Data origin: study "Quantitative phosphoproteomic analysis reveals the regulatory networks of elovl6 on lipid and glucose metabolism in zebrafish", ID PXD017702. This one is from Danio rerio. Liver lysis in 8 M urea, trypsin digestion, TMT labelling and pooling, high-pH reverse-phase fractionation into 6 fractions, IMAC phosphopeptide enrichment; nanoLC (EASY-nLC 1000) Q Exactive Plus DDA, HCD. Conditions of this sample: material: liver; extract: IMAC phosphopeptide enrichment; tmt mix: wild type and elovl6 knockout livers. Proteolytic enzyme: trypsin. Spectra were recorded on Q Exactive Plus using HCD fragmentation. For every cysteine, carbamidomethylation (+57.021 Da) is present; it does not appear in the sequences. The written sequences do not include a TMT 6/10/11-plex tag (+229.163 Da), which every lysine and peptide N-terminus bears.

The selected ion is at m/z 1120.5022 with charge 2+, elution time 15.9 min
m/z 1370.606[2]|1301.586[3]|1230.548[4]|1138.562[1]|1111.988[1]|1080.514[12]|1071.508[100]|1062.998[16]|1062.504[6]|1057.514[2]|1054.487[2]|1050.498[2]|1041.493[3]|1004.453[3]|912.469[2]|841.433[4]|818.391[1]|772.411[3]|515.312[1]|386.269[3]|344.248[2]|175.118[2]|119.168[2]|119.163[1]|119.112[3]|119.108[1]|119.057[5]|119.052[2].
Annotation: 175.118 y1 +R; 818.391 y6; 1004.453 y8 +GE; 1230.548 y10 +PE; 1301.586 y11 +A; 386.269 b1 +R; 515.312 b2 +E; 772.411 b5 +GAE; 1370.606 y12-H3PO4; 841.433 b6-H3PO4; 912.469 b7-H3PO4; 1138.562 b9-H3PO4; 1071.508 p-H3PO4²⁺; 1111.988 p-NH3²⁺
Peptide candidates:
1. REGAES(ph)APEGEMQQQQR (high)
PTMs: phosphorylation on S6; Chemical formula: C83[13C]4H144N28[15N]O36PS; Intensity explained: 69%; Backbone bonds with an ion: 8 of 16; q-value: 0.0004; Protein: Y-box-binding protein 1 (ybx1, B5DE31); Species: Danio rerio; Neutral mass: 2238.990 Da